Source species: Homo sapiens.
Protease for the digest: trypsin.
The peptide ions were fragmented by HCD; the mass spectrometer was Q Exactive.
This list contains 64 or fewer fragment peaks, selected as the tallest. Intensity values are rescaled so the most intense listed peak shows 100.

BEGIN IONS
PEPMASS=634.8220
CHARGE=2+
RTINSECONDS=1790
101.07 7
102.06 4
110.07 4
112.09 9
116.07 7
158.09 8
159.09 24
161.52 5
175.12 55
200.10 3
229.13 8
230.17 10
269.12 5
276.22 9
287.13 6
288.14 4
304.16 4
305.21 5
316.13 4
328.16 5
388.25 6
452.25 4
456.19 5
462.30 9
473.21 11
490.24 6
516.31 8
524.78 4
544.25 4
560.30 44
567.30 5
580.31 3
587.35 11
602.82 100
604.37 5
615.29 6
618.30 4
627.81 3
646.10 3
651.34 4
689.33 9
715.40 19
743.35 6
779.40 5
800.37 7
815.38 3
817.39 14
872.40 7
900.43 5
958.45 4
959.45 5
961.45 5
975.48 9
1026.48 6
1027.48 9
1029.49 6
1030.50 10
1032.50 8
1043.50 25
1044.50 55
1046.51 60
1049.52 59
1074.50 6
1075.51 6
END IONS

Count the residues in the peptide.
A total of 7 residues.

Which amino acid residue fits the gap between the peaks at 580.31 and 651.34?
The step is 71.03; alanine (A) has residue mass 71.04 and matches it.

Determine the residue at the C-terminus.
Arginine, symbol R.

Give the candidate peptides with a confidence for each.
- (+304.21)-M(+15.99)QAQWER (high, 99%)

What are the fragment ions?
175.12  y1 +R
304.16  y2 +E
490.24  y3 +W
618.30  y4 +Q
689.33  y5 +A
817.39  y6 +Q
452.25  b1 +(+304.21)-M(+15.99)
580.31  b2 +Q
651.34  b3 +A
779.40  b4 +Q
158.09  y1-NH3
287.13  y2-NH3
473.21  y3-NH3
800.37  y6-NH3
516.31  b2-CH4SO
587.35  b3-CH4SO
715.40  b4-CH4SO
602.82  precursor-CH4SO^2
328.16  internal-QAQ
101.07  imm. Q
102.06  imm. E
112.09  imm. R-NH3
159.09  imm. W
305.21  whole tag

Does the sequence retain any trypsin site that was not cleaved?
There are none.

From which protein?
Scaffold attachment factor B1 (SAFB, Q15424), residues 633 to 639.